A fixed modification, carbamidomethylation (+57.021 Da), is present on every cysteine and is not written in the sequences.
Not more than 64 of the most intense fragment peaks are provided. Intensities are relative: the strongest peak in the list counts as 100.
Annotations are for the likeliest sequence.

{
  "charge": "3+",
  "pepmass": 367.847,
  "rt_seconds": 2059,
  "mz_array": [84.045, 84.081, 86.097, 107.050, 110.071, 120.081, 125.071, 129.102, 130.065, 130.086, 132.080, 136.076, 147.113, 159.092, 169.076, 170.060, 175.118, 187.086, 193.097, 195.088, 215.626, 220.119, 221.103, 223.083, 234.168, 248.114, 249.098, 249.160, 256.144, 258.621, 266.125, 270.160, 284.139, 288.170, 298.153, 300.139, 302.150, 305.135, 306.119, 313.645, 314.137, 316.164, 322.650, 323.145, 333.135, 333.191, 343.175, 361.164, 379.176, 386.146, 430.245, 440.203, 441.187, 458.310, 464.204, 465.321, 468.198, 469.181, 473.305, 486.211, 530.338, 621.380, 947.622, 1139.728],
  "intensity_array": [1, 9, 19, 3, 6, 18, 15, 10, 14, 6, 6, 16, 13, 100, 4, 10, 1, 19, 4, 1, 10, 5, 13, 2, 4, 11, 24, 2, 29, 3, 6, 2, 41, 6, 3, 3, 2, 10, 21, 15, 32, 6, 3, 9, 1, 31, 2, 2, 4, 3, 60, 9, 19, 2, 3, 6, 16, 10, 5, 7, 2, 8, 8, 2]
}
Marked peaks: 84.045 is immonium Q-NH3, 84.081 is immonium K-NH3, 110.071 is immonium H, 129.102 is y1-H2O+, 130.086 is y1-NH3+, 136.076 is immonium Y, 147.113 is y1+, 159.092 is immonium W, 195.088 is HG internal, 215.626 is y3++, 248.114 is b2-H2O+, 249.098 is b2-NH3+, 256.144 is WP-CO internal, 266.125 is b2+, 284.139 is WP internal, 305.135 is b3-H2O+, 306.119 is b3-NH3+, 316.164 is y2-NH3+, 323.145 is b3+, 333.191 is y2+, 430.245 is y3+, 468.198 is b4-H2O+, 469.181 is b4-NH3+, 486.211 is b4+
First choice: QHGYWPWK
Estimated confidence: confident, 99%
Mods: none; Theoretical neutral mass: 1100.5192 Da; Explained intensity: 61%; Cleavages seen: 6 of 7; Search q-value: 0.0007

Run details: Material from Sordaria macrospora was analysed. Recorded for this sample: strain: R19027 (wild type); genotype: wild type; genome: PRJNA391581; material: mycelium; time: 7 days; medium: BMM liquid medium; method: trypsin digestion, pH 8. Proteins were cut into peptides with trypsin.